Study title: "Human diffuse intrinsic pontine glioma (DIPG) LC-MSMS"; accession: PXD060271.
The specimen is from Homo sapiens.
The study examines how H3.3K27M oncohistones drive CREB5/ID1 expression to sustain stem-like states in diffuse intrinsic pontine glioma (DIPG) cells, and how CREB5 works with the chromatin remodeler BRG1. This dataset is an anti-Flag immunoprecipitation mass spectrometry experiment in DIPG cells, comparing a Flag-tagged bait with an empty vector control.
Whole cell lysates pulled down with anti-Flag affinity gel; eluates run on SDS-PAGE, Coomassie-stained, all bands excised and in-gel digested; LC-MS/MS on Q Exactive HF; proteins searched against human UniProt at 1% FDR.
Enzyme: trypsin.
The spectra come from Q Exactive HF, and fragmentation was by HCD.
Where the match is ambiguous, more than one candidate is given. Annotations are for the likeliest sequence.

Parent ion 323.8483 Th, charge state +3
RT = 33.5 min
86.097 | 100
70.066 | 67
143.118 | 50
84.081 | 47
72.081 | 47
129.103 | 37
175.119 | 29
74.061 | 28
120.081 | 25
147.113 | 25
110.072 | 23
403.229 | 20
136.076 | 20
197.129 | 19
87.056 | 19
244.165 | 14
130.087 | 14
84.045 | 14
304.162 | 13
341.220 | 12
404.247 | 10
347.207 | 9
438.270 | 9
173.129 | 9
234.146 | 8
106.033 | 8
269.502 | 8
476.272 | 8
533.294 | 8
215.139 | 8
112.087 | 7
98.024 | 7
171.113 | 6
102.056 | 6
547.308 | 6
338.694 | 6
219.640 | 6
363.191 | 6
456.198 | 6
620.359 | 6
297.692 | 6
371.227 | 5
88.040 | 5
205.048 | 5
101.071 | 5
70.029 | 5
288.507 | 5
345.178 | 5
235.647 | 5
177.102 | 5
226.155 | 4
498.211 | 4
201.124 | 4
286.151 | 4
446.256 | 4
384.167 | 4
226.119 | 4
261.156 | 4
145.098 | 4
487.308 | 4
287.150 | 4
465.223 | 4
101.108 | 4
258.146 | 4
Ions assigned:
m/z 147.113: y1 +K
m/z 74.061: y1++
m/z 244.165: y2 +P
m/z 341.220: y3 +P
m/z 171.113: y3++
m/z 438.270: y4 +P
m/z 219.640: y4++
m/z 297.692: y5++ +R
m/z 371.227: y6++ +F
m/z 129.103: y1-H2O
m/z 130.087: y1-NH3
m/z 226.155: y2-H2O
m/z 87.056: a1
m/z 70.066: immonium P
m/z 84.081: immonium K-NH3
m/z 101.108: immonium K
m/z 112.087: immonium R-NH3
m/z 120.081: immonium F
Possible sequences:
1) NNFRPPPK (prob. 99%)
PTMs: none; Chemical formula: C44H68N14O11; Theoretical neutral mass: 968.5192 Da; Intensity explained: 38%; From protein: Dimethyladenosine transferase (DIMT1, Q9UNQ2); Location: 194-201; Measured neutral mass: 968.523 Da; Order not fixed by the main ion series: none